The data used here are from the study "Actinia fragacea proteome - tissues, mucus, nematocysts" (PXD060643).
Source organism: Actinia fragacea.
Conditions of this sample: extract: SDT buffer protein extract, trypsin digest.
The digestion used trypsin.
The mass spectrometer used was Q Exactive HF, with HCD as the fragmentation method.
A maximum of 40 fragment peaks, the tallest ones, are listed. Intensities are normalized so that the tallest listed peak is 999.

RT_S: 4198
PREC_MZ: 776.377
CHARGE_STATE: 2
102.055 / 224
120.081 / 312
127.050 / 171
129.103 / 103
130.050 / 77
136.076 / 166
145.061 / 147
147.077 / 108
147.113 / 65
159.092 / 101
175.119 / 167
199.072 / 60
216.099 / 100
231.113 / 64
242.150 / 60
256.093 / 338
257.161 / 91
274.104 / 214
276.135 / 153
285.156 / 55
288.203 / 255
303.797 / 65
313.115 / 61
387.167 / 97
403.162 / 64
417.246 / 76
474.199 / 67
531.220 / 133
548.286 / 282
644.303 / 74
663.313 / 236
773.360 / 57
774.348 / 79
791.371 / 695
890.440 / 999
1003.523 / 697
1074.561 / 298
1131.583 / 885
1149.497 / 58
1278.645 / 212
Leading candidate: GSEFGALVQDMELR (confidence 0.99)
Calculated monoisotopic mass: 1550.7399 Da; Share of listed intensity explained: 84%; Bond coverage: 12 of 13; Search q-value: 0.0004; Peptide ends: one end was not made by the enzyme; Order taken from the database: G1-S2
Annotation:
| m/z | ion |
|---|---|
| 175.119 | y1 |
| 288.203 | y2 |
| 417.246 | y3 |
| 548.286 | y4 |
| 663.313 | y5 |
| 791.371 | y6 |
| 890.440 | y7 |
| 1003.523 | y8 |
| 1074.561 | y9 |
| 1131.583 | y10 |
| 1278.645 | y11 |
| 145.061 | b2 |
| 274.104 | b3 |
| 773.360 | y6-H2O |
| 774.348 | y6-NH3 |
| 127.050 | b2-H2O |
| 256.093 | b3-H2O |
| 403.162 | b4-H2O |
| 531.220 | b6-H2O |
| 644.303 | b7-H2O |
| 242.150 | internal GAL |
| 276.135 | internal FGA |
| 474.199 | internal VQDM |
| 102.055 | immonium E |
| 120.081 | immonium F |